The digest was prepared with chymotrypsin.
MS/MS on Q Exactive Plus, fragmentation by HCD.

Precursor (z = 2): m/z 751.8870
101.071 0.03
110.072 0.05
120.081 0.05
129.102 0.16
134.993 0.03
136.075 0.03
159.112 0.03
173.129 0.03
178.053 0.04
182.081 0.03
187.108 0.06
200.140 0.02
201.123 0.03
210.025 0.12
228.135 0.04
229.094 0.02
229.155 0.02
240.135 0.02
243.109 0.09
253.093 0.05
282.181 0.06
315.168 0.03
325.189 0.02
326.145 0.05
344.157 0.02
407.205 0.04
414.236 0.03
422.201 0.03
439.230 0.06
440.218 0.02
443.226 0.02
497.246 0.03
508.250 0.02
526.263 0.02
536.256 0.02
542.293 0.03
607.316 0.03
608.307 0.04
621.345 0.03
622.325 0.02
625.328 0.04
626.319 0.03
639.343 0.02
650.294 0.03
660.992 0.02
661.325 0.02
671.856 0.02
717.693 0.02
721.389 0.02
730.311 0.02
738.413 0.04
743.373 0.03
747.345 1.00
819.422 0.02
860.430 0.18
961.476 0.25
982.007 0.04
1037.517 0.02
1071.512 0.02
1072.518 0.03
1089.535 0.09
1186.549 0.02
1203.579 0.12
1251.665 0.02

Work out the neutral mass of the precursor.
In daltons, 1501.759, from (m/z − 1.00728) × 2.

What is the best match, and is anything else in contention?
1) VSINQTIPNERTM - confident

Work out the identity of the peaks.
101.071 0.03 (imm(Q))
110.072 0.05 (none)
120.081 0.05 (none)
129.102 0.16 (none)
134.993 0.03 (none)
136.075 0.03 (none)
159.112 0.03 (a2)
173.129 0.03 (int. SI-CO)
178.053 0.04 (none)
182.081 0.03 (none)
187.108 0.06 (b2)
200.140 0.02 (int. IN-CO)
201.123 0.03 (int. SI)
210.025 0.12 (none)
228.135 0.04 (int. IN)
229.094 0.02 (none)
229.155 0.02 (none)
240.135 0.02 (none)
243.109 0.09 (int. NQ)
253.093 0.05 (none)
282.181 0.06 (b3-H2O)
315.168 0.03 (int. SIN)
325.189 0.02 (int. IPN)
326.145 0.05 (int. NQT-H2O)
344.157 0.02 (int. NQT)
407.205 0.04 (y3)
414.236 0.03 (b4)
422.201 0.03 (y7-NH3²⁺)
439.230 0.06 (none)
440.218 0.02 (none)
443.226 0.02 (int. SINQ)
497.246 0.03 (int. PNER)
508.250 0.02 (none)
526.263 0.02 (none)
536.256 0.02 (none)
542.293 0.03 (b5)
607.316 0.03 (none)
608.307 0.04 (none)
621.345 0.03 (none)
622.325 0.02 (none)
625.328 0.04 (b6-H2O)
626.319 0.03 (b6-NH3)
639.343 0.02 (none)
650.294 0.03 (y5)
660.992 0.02 (none)
661.325 0.02 (none)
671.856 0.02 (none)
717.693 0.02 (none)
721.389 0.02 (none)
730.311 0.02 (none)
738.413 0.04 (b7-H2O)
743.373 0.03 (precursor-NH3²⁺)
747.345 1.00 (y6)
819.422 0.02 (none)
860.430 0.18 (y7)
961.476 0.25 (y8)
982.007 0.04 (none)
1037.517 0.02 (none)
1071.512 0.02 (none)
1072.518 0.03 (y9-NH3)
1089.535 0.09 (y9)
1186.549 0.02 (y10-NH3)
1203.579 0.12 (y10)
1251.665 0.02 (none)